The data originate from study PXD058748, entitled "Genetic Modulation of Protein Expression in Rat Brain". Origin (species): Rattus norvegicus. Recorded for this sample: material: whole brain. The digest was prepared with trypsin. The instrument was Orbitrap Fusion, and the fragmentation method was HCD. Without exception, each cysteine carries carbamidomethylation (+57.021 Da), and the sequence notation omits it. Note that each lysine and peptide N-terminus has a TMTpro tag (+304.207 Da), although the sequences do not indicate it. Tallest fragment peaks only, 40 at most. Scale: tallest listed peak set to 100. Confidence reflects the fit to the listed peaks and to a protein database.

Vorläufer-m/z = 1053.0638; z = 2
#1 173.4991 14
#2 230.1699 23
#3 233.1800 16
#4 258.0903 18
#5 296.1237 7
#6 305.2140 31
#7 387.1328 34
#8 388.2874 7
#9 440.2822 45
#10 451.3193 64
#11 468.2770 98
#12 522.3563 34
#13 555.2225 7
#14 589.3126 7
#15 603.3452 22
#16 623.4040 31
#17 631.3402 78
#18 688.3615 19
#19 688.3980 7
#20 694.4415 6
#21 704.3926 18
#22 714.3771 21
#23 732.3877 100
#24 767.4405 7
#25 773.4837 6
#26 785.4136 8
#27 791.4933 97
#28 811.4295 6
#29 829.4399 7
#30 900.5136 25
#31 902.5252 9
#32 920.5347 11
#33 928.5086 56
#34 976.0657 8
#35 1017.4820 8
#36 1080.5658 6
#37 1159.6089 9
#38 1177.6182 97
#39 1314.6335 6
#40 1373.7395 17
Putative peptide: YYTPVPCEPATAK (secure, 99%)
Modified residues: only the fixed ones
Molecular formula: C84[13C]14H151N17[15N]4O27S
Theoretical neutral mass: 2104.1160 Da
Precursor mass error: -1.4 ppm
Bonds covered: 12 of 12
Source protein: Signal transducer and activator of transcription (Stat5b, A0A0G2JSR4)
Location: 691-703
Residues whose order the peaks leave open: none
Annotation: internal PC (258.0903), cleaved tag (305.2140), internal PCE (387.1328), a(1) (440.2822), y(1) (451.3193), b(1) (468.2770), y(2) (522.3563), internal PCEPA (555.2225), y(8)^2 (589.3126), a(2) (603.3452), y(3) (623.4040), b(2) (631.3402), y(4) (694.4415), a(3) (704.3926), b(3)-H2O (714.3771), b(3) (732.3877), y(5)-H2O (773.4837), y(5) (791.4933), b(4)-H2O (811.4295), b(4) (829.4399), a(5) (900.5136), y(6)-H2O (902.5252), y(6) (920.5347), b(5) (928.5086), y(7) (1080.5658), y(8)-H2O (1159.6089), y(8) (1177.6182), b(8) (1314.6335), y(10) (1373.7395)